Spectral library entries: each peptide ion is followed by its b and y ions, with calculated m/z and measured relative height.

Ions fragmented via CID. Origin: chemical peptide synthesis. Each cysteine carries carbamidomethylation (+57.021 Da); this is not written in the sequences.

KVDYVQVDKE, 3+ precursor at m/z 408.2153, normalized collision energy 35
138.581 0.01 <y2 2+> | 148.060 0.24 <y1> | 172.102 0.01 <b3 2+> | 196.095 0.01 <y3 2+> | 228.171 0.03 <b2> | 245.629 0.09 <y4 2+>
276.155 0.02 <y2> | 303.168 0.30 <b5 2+> | 309.658 0.26 <y5 2+> | 343.198 0.08 <b3> | 367.198 0.50 <b6 2+> | 391.182 0.28 <y3>
416.732 0.04 <b7 2+> | 440.724 0.02 <y7 2+> | 474.245 0.10 <b8 2+> | 490.251 0.73 <y4> | 498.238 0.04 <y8 2+> | 506.261 0.37 <b4>
538.293 1.00 <b9 2+> | 547.772 0.16 <y9 2+> | 605.329 0.36 <b5> | 618.309 0.25 <y5> | 717.378 0.01 <y6> | 733.388 0.08 <b6>
832.456 0.01 <b7> | 947.483 0.01 <b8>

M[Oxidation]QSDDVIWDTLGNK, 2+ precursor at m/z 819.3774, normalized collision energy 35
261.156 0.01 <y2> | 276.101 0.09 <b2> | 318.177 0.12 <y3> | 363.133 0.03 <b3> | 417.211 0.01 <y7 2+> | 431.261 0.07 <y4>
473.753 0.01 <y8 2+> | 478.160 0.07 <b4> | 523.287 0.01 <y9 2+> | 532.309 0.21 <y5> | 593.187 0.13 <b5> | 638.314 0.01 <y11 2+>
647.336 0.48 <y6> | 692.256 0.19 <b6> | 745.860 0.01 <y13 2+> | 805.340 0.34 <b7> | 833.415 1.00 <y7> | 946.499 0.70 <y8>
991.419 0.17 <b8> | 1045.568 0.19 <y9> | 1106.446 0.11 <b9> | 1160.595 0.16 <y10> | 1207.494 0.05 <b10> | 1275.622 0.18 <y11>
1320.578 0.10 <b11> | 1362.654 0.42 <y12> | 1377.599 0.03 <b12> | 1490.712 0.01 <y13> | 1491.642 0.06 <b13>

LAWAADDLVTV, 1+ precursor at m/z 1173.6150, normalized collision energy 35
371.208 0.01 <b3> | 442.245 0.01 <b4> | 513.282 0.02 <b5> | 628.309 0.04 <b6> | 661.340 0.01 <y6> | 732.377 0.01 <y7>
743.336 0.07 <b7> | 803.415 0.01 <y8> | 856.420 0.27 <b8> | 955.488 1.00 <b9> | 989.494 0.04 <y9> | 1056.536 0.30 <b10>
1060.531 0.01 <y10>

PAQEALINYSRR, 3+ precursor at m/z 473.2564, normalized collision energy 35
166.114 0.01 <y2 2+> | 169.097 0.08 <b2> | 175.119 0.01 <y1> | 209.630 0.01 <y3 2+> | 291.161 0.01 <y4 2+> | 297.156 0.05 <b3>
331.220 0.01 <y2> | 348.183 0.02 <y5 2+> | 418.252 0.01 <y3> | 426.198 0.03 <b4> | 461.267 0.05 <y7 2+> | 496.785 0.01 <y8 2+>
497.235 0.24 <b5> | 561.307 0.25 <y9 2+> | 581.315 0.01 <y4> | 610.320 0.05 <b6> | 660.855 1.00 <y11 2+> | 695.358 0.01 <y5>
723.404 0.01 <b7> | 808.442 0.01 <y6> | 837.446 0.01 <b8> | 1000.510 0.01 <b9> | 1121.606 0.01 <y9>

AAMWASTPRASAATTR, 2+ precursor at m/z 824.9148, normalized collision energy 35
274.122 0.06 <b3> | 276.167 0.03 <y2> | 377.214 0.04 <y3> | 417.233 0.02 <y8 2+> | 448.251 0.08 <y4> | 460.201 0.21 <b4>
465.759 0.16 <y9 2+> | 516.283 0.06 <y10 2+> | 519.289 0.06 <y5> | 522.258 0.02 <b10 2+> | 531.238 0.20 <b5> | 559.799 0.08 <y11 2+>
565.774 0.03 <b11 2+> | 595.318 0.11 <y12 2+> | 601.293 0.03 <b12 2+> | 606.321 0.16 <y6> | 618.270 0.08 <b6> | 636.811 0.06 <b13 2+>
677.358 0.33 <y7> | 687.335 0.04 <b14 2+> | 688.357 0.25 <y13 2+> | 719.318 0.10 <b7> | 737.859 0.07 <b15 2+> | 753.878 0.15 <y14 2+>
789.396 0.28 <y15 2+> | 816.371 1.00 <b8> | 833.459 0.03 <y8> | 930.512 0.14 <y9> | 972.472 0.18 <b9> | 1031.559 0.04 <y10>
1043.509 0.05 <b10> | 1118.591 0.09 <y11> | 1130.541 0.15 <b11> | 1189.628 0.03 <y12> | 1201.578 0.12 <b12> | 1272.615 0.23 <b13>
1373.663 0.09 <b14> | 1375.708 0.03 <y13> | 1474.711 0.34 <b15>

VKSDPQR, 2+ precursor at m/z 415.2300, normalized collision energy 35
175.119 0.07 <y1> | 228.171 0.19 <b2> | 258.132 0.02 <y4 2+> | 264.145 0.01 <b5 2+> | 301.648 0.05 <y5 2+> | 303.178 0.02 <y2>
315.203 0.05 <b3> | 328.174 0.03 <b6 2+> | 365.696 0.23 <y6 2+> | 400.230 0.83 <y3> | 430.230 0.34 <b4> | 515.257 0.12 <y4>
527.282 0.05 <b5> | 602.289 1.00 <y5> | 655.341 0.04 <b6> | 730.384 0.02 <y6>

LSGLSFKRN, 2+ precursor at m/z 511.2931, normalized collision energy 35
201.123 0.06 <b2> | 258.145 0.12 <b3> | 282.666 0.01 <y4 2+> | 289.162 0.09 <y2> | 326.182 0.09 <y5 2+> | 367.216 0.01 <b7 2+>
371.229 0.06 <b4> | 382.724 0.09 <y6 2+> | 411.235 0.56 <y7 2+> | 417.257 0.11 <y3> | 445.266 0.41 <b8 2+> | 454.751 1.00 <y8 2+>
458.261 0.04 <b5> | 564.325 0.21 <y4> | 605.329 0.02 <b6> | 651.357 0.68 <y5> | 733.424 0.03 <b7> | 764.441 0.06 <y6>
821.463 0.17 <y7> | 889.525 0.06 <b8> | 908.495 0.05 <y8>

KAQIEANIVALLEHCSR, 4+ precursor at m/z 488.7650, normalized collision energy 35
175.119 0.01 <y1> | 187.085 0.01 <y4 3+> | 200.139 0.01 <b2> | 221.145 0.01 <b4 2+> | 230.099 0.01 <y5 3+> | 262.151 0.01 <y2>
280.124 0.03 <y4 2+> | 285.666 0.01 <b5 2+> | 305.489 0.01 <y7 3+> | 321.184 0.01 <b6 2+> | 328.198 0.01 <b3> | 329.168 0.01 <y8 3+>
344.645 0.02 <y5 2+> | 362.190 0.14 <y9 3+> | 378.206 0.05 <b7 2+> | 399.885 0.05 <y10 3+> | 401.187 0.08 <y6 2+> | 422.182 0.03 <y3>
434.748 0.28 <b8 2+> | 437.899 0.04 <y11 3+> | 441.282 0.03 <b4> | 457.729 0.11 <y7 2+> | 461.578 0.16 <y12 3+> | 484.282 0.01 <b9 2+>
493.248 0.04 <y8 2+> | 519.801 0.03 <b10 2+> | 542.782 1.00 <y9 2+> | 559.241 0.06 <y4> | 564.303 0.01 <b15 3+> | 570.325 0.04 <b5>
576.343 0.02 <b11 2+> | 584.974 0.01 <y15 3+> | 593.314 0.01 <b16 3+> | 599.324 0.12 <y10 2+> | 608.653 0.01 <y16 3+> | 632.885 0.02 <b12 2+>
641.362 0.03 <b6> | 656.346 0.05 <y11 2+> | 688.283 0.04 <y5> | 691.864 0.05 <y12 2+> | 697.406 0.01 <b13 2+> | 755.405 0.15 <b7>
756.385 0.07 <y13 2+> | 765.936 0.01 <b14 2+> | 801.367 0.02 <y6> | 868.489 0.08 <b8> | 912.475 0.01 <y16 2+> | 914.451 0.01 <y7>
967.557 0.01 <b9> | 1038.594 0.01 <b10>

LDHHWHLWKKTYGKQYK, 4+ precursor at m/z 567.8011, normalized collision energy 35
208.455 0.01 <y5 3+> | 219.621 0.01 <y3 2+> | 229.118 0.03 <b2> | 252.122 0.01 <b4 2+> | 262.810 0.01 <y6 3+> | 276.130 0.02 <b6 3+>
296.492 0.01 <y7 3+> | 310.176 0.04 <y2> | 312.179 0.02 <y5 2+> | 339.191 0.01 <y8 3+> | 345.161 0.01 <b5 2+> | 366.177 0.08 <b3>
381.889 0.04 <y9 3+> | 393.711 0.07 <y6 2+> | 413.691 0.09 <b6 2+> | 438.235 0.09 <y3> | 443.915 0.14 <y10 3+> | 444.235 0.14 <y7 2+>
461.247 0.41 <b10 3+> | 470.233 0.19 <b7 2+> | 481.610 0.50 <y11 3+> | 503.236 0.13 <b4> | 508.282 0.10 <y8 2+> | 527.296 0.30 <y12 3+>
568.292 0.01 <b13 3+> | 572.330 0.09 <y9 2+> | 589.323 0.20 <y13 3+> | 610.990 0.08 <b14 3+> | 623.351 0.23 <y5> | 627.320 0.11 <b9 2+>
635.009 1.00 <y14 3+> | 653.676 0.10 <b15 3+> | 665.369 0.76 <y10 2+> | 680.695 0.52 <y15 3+> | 689.315 0.07 <b5> | 691.367 0.15 <b10 2+>
721.911 0.77 <y11 2+> | 786.414 0.18 <y6> | 790.441 0.22 <y12 2+> | 823.423 0.02 <b12 2+> | 826.374 0.08 <b6> | 883.480 0.13 <y13 2+>
887.462 0.15 <y7> | 915.981 0.02 <b14 2+> | 939.458 0.03 <b7> | 952.010 0.09 <y14 2+> | 1015.557 0.05 <y8> | 1020.539 0.01 <y15 2+>
1125.538 0.01 <b8> | 1143.652 0.01 <y9> | 1253.633 0.01 <b9> | 1329.731 0.01 <y10>

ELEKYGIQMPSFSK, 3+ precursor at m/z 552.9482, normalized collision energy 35
234.145 0.04 <y2> | 243.134 0.02 <b2> | 283.153 0.24 <y5 2+> | 332.171 0.01 <b5 2+> | 348.673 0.17 <y6 2+> | 360.682 0.02 <b6 2+>
372.177 0.01 <b3> | 381.213 0.02 <y3> | 412.702 0.48 <y7 2+> | 417.224 0.02 <b7 2+> | 468.245 0.08 <y4> | 469.244 0.09 <y8 2+>
481.253 0.05 <b8 2+> | 497.755 0.12 <y9 2+> | 500.271 0.04 <b4> | 546.773 0.34 <b9 2+> | 565.298 1.00 <y5> | 579.287 0.33 <y10 2+>
595.300 0.01 <b10 2+> | 643.334 0.14 <y11 2+> | 663.335 0.01 <b5> | 696.339 0.54 <y6> | 707.855 0.20 <y12 2+> | 712.350 0.03 <b12 2+>
720.356 0.03 <b6> | 755.866 0.06 <b13 2+> | 824.397 0.23 <y7> | 833.440 0.03 <b7> | 937.481 0.01 <y8> | 961.499 0.01 <b8>
1092.539 0.01 <b9> | 1157.566 0.01 <y10>

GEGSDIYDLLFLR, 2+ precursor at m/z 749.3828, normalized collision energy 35
244.093 0.02 <b3> | 288.203 0.09 <y2> | 331.125 0.02 <b4> | 435.271 0.48 <y3> | 446.152 0.06 <b5> | 548.355 0.29 <y4>
559.236 0.26 <b6> | 584.324 0.01 <y9 2+> | 627.840 0.01 <y10 2+> | 656.351 0.03 <y11 2+> | 661.440 0.12 <y5> | 720.872 0.20 <y12 2+>
722.299 0.15 <b7> | 776.466 0.32 <y6> | 837.326 0.08 <b8> | 939.530 1.00 <y7> | 950.410 0.09 <b9> | 1052.614 0.23 <y8>
1063.494 0.27 <b10> | 1167.641 0.17 <y9> | 1210.563 0.09 <b11> | 1254.673 0.03 <y10> | 1311.694 0.10 <y11> | 1323.647 0.11 <b12>

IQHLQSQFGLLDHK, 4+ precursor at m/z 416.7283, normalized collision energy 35
142.589 0.01 <y2 2+> | 147.113 0.01 <y1> | 171.432 0.01 <y4 3+> | 190.108 0.01 <b3 2+> | 200.103 0.01 <y3 2+> | 209.127 0.01 <y5 3+>
228.134 0.01 <y6 3+> | 242.150 0.01 <b2> | 246.650 0.01 <b4 2+> | 256.645 0.05 <y4 2+> | 277.157 0.01 <y7 3+> | 284.172 0.05 <y2>
310.679 0.02 <b5 2+> | 313.187 0.04 <y5 2+> | 319.843 0.01 <y8 3+> | 341.698 0.03 <y6 2+> | 348.854 0.01 <y9 3+> | 354.195 0.01 <b6 2+>
379.209 0.05 <b3> | 399.199 0.10 <y3> | 415.232 0.01 <y7 2+> | 418.225 0.01 <b7 2+> | 429.235 0.04 <y11 3+> | 474.921 0.09 <y12 3+>
479.261 0.02 <y8 2+> | 491.759 0.04 <b8 2+> | 506.600 0.05 <b13 3+> | 512.283 1.00 <y4> | 517.607 0.12 <y13 3+> | 520.270 0.10 <b9 2+>
522.777 0.08 <y9 2+> | 576.812 0.04 <b10 2+> | 586.807 0.02 <y10 2+> | 620.352 0.01 <b5> | 625.367 0.05 <y5> | 633.354 0.01 <b11 2+>
643.349 0.02 <y11 2+> | 682.388 0.05 <y6> | 690.867 0.01 <b12 2+> | 707.383 0.01 <b6> | 711.878 0.01 <y12 2+> | 759.397 0.01 <b13 2+>
829.457 0.02 <y7> | 835.442 0.01 <b7> | 957.515 0.01 <y8> | 982.510 0.01 <b8> | 1039.532 0.01 <b9> | 1044.547 0.01 <y9>
1152.616 0.01 <b10>

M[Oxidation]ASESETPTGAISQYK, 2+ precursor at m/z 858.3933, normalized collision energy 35
306.112 0.01 <b3> | 310.176 0.06 <y2> | 434.232 0.01 <y8 2+> | 435.154 0.05 <b4> | 438.235 0.03 <y3> | 482.759 0.01 <y9 2+>
522.186 0.03 <b5> | 525.267 0.34 <y4> | 533.282 0.01 <y10 2+> | 638.351 0.15 <y5> | 641.320 0.01 <y12 2+> | 651.229 0.07 <b6>
705.841 0.01 <y13 2+> | 709.388 0.04 <y6> | 749.357 0.05 <y14 2+> | 752.277 0.23 <b7> | 766.409 0.10 <y7> | 784.876 0.01 <y15 2+>
849.329 0.21 <b8> | 867.457 0.03 <y8> | 950.377 0.03 <b9> | 964.510 1.00 <y9> | 1007.399 0.01 <b10> | 1065.557 0.45 <y10>
1078.436 0.07 <b11> | 1191.520 0.21 <b12> | 1194.600 0.13 <y11> | 1278.552 0.03 <b13> | 1281.632 0.22 <y12> | 1406.610 0.06 <b14>
1410.675 0.08 <y13> | 1497.707 0.06 <y14> | 1568.744 0.01 <y15> | 1569.674 0.04 <b15>